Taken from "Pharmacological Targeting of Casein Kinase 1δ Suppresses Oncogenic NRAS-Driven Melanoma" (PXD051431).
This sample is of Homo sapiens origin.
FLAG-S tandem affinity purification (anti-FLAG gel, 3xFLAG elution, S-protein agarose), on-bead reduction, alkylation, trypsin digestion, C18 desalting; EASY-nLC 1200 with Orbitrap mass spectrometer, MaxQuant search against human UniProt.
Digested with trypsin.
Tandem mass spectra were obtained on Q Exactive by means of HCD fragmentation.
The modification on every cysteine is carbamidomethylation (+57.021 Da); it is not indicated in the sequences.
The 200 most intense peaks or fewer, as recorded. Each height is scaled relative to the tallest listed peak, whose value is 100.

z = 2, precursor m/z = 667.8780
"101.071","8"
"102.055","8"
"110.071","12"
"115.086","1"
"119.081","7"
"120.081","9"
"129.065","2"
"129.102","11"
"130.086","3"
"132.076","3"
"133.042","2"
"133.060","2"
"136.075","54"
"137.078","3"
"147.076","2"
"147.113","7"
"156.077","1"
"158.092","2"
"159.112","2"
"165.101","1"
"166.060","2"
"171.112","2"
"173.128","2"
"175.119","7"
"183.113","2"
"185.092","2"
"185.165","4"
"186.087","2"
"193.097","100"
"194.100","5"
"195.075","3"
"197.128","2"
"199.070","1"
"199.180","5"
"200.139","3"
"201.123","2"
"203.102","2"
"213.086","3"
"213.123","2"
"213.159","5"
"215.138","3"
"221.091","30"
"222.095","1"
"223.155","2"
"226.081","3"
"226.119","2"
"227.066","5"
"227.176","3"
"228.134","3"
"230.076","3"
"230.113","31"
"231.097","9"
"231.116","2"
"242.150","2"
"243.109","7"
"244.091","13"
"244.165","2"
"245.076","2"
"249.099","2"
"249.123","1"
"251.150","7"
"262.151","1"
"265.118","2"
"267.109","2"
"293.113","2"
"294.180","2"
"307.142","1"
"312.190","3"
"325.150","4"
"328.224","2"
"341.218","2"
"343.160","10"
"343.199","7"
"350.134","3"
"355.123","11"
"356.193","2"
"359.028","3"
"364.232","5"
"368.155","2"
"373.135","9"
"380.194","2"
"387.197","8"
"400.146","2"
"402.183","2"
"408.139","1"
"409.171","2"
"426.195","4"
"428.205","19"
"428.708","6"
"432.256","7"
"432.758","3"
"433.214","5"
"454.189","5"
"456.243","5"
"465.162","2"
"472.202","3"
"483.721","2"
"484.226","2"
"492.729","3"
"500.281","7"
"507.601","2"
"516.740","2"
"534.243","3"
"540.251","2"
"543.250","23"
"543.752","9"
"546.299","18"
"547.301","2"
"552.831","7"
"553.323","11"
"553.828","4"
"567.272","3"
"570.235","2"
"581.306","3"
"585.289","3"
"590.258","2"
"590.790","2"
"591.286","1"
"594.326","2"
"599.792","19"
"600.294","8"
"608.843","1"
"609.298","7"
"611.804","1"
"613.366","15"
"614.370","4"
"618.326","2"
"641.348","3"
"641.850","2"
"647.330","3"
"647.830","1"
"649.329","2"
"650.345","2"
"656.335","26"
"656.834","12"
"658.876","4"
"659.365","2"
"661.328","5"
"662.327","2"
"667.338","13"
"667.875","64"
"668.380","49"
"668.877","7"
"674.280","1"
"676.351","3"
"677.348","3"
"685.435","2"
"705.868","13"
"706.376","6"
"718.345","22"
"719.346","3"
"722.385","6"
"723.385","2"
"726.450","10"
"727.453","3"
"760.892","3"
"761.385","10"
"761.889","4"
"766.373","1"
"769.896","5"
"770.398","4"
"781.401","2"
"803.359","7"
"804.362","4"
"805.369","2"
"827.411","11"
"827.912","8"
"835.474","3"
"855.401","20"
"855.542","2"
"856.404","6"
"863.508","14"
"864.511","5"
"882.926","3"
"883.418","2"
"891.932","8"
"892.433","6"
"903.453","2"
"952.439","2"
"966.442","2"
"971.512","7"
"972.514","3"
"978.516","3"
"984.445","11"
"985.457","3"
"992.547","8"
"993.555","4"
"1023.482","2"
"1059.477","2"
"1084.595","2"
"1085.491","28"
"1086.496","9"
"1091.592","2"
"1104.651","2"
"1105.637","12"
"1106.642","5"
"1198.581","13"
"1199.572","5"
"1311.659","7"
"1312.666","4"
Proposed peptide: TQLEHILLRPD
Estimated confidence: secure, 99%
Modifications: none; Elemental formula: C59H99N17O18; Bond coverage: 8 of 10; Residues whose order the peaks leave open: T1-Q2, P10-D11
Fragment annotation: 667.875 (precursor(2+)), 668.380 (precursor(2+) 13C), 230.113 (b2), 613.366 (y5), 863.508 (y7), 110.071 (imm(H)), 1105.637 (y9), 553.323 (y9(2+)), 726.450 (y6), 231.097 (y2), 101.071 (imm(Q)), 102.055 (imm(E)), 992.547 (y8), 387.197 (y3), 609.298 (b5), 552.831 (b9(2+)), 668.877 (precursor(2+) 13C2), 343.199 (b3), 432.256 (y7(2+)), 500.281 (y4), 722.385 (b6), 864.511 (y7 13C), 364.232 (internal HIL), 1106.642 (y9 13C), 658.876 (precursor-H2O(2+)), 993.555 (y8 13C), 553.828 (y9(2+) 13C), 614.370 (y5 13C), 581.306 (a5), 835.474 (b7), 432.758 (y7(2+) 13C), 213.086 (b2-NH3), 727.453 (y6 13C), 659.365 (precursor-NH3(2+)), 380.194 (internal LEH), 231.116 (b2 13C), 1104.651 (b9), 723.385 (b6 13C), 608.843 (y10-NH3(2+))